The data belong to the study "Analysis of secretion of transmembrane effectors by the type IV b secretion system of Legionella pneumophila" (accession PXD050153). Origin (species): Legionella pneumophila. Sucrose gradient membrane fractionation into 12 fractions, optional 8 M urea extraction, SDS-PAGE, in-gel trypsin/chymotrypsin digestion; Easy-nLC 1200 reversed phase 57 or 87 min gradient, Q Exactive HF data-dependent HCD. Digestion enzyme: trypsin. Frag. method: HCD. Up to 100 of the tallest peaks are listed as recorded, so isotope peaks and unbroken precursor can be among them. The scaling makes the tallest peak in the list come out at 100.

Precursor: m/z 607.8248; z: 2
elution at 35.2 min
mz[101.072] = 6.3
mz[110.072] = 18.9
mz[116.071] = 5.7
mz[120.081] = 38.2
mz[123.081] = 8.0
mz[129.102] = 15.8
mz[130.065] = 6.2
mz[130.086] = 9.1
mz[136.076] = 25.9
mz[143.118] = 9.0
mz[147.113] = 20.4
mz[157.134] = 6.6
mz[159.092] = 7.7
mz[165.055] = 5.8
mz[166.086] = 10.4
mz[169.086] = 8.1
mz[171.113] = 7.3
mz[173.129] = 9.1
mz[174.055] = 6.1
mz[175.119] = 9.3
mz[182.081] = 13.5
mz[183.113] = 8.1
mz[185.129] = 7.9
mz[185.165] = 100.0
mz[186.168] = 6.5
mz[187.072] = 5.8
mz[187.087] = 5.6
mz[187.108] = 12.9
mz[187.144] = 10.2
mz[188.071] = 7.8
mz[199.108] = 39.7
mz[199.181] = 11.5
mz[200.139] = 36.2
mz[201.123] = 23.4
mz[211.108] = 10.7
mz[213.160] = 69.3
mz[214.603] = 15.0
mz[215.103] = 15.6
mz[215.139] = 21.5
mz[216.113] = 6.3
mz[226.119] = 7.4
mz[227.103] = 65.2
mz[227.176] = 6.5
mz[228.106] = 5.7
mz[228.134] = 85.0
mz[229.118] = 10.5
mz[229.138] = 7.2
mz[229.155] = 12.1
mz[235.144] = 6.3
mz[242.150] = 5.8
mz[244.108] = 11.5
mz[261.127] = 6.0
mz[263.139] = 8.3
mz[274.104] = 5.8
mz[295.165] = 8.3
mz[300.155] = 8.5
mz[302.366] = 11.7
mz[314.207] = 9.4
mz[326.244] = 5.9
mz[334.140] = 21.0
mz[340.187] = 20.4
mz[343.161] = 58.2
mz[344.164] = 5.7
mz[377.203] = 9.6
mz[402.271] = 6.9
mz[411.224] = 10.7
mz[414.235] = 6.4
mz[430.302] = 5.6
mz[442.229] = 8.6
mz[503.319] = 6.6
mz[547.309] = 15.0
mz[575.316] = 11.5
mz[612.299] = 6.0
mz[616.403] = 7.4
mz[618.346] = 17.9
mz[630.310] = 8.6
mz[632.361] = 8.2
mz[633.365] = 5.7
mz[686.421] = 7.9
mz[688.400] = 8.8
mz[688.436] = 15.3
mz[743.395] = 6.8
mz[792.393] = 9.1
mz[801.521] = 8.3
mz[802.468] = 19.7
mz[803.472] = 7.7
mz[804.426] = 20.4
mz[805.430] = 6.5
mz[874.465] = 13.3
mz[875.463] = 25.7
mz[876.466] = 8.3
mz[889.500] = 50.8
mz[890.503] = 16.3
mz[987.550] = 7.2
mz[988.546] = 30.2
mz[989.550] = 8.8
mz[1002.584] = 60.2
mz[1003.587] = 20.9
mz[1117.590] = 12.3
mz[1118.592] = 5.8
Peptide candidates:
* PELAWAGLTEK (firm)
Molecular formula: C56H87N13O17
Calculated monoisotopic mass: 1213.6343 Da
Mass error: +0.6 ppm
Matched intensity: 23%
From protein: Dihydrolipoyl dehydrogenase (lpdA, A0AAN5R582)
Position in protein: 355-365
Species: Legionella pneumophila
Precursor neutral mass: 1213.635 Da
Stretches of unproven order: G7-L8, T9-E10
Fragment ions: 129.102: y1-H2O; 130.086: y1-NH3; 147.113: y1; 159.092: imm(W); 199.108: a2; 227.103: b2; 228.106: b2 M+1; 242.150: int(AGL); 340.187: b3; 377.203: y3; 411.224: b4; 547.309: y5; 618.346: y6; 804.426: y7; 805.430: y7 M+1; 875.463: y8; 876.466: y8 M+1; 988.546: y9; 989.550: y9 M+1; 1117.590: y10; 1118.592: y10 M+1